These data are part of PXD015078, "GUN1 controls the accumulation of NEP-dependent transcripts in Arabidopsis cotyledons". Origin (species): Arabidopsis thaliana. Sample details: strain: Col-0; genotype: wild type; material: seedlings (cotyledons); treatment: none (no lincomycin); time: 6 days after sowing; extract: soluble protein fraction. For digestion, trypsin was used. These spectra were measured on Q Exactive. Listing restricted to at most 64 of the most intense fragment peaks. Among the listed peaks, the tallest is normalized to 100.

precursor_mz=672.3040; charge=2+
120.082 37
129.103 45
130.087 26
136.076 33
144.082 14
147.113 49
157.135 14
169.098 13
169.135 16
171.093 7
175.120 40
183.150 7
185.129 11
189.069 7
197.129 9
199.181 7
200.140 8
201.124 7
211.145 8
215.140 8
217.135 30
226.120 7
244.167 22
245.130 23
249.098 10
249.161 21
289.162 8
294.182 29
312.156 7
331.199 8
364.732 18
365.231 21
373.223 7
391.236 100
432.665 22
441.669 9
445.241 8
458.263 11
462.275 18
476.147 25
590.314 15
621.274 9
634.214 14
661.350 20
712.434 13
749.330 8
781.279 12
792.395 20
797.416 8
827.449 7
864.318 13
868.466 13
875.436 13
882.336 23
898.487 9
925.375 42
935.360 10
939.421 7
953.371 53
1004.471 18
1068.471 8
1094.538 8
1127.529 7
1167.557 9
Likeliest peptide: M[Oxidation]S[Dehydrated]SGDASFTAPFK
Reliability: 65%
Alternatives: M[Oxidation]SSGD[Dehydrated]ASFTAPFK, 15%; M[Oxidation]SS[Dehydrated]GDASFTAPFK, 10%
Observed mass: 1342.593 Da
Annotated peaks under the best match:
120.082 37 immonium F
129.103 45 y1-H2O
130.087 26 y1-NH3
136.076 33 ?
144.082 14 ?
147.113 49 y1
157.135 14 ?
169.098 13 internal-AP
169.135 16 ?
171.093 7 ?
175.120 40 ?
183.150 7 ?
185.129 11 ?
189.069 7 a2
197.129 9 ?
199.181 7 ?
200.140 8 ?
201.124 7 ?
211.145 8 ?
215.140 8 ?
217.135 30 internal-PF-CO
226.120 7 ?
244.167 22 ?
245.130 23 internal-PF
249.098 10 ?
249.161 21 ?
289.162 8 ?
294.182 29 y2
312.156 7 ?
331.199 8 ?
364.732 18 ?
365.231 21 ?
373.223 7 y3-H2O
391.236 100 y3
432.665 22 ?
441.669 9 ?
445.241 8 y4-NH3
458.263 11 ?
462.275 18 y4
476.147 25 b5
590.314 15 ?
621.274 9 ?
634.214 14 b7
661.350 20 ?
712.434 13 ?
749.330 8 ?
781.279 12 b8
792.395 20 ?
797.416 8 y7
827.449 7 ?
864.318 13 b9-H2O
868.466 13 y8
875.436 13 ?
882.336 23 b9
898.487 9 ?
925.375 42 a10
935.360 10 b10-H2O
939.421 7 ?
953.371 53 b10
1004.471 18 ?
1068.471 8 ?
1094.538 8 ?
1127.529 7 y11
1167.557 9 ?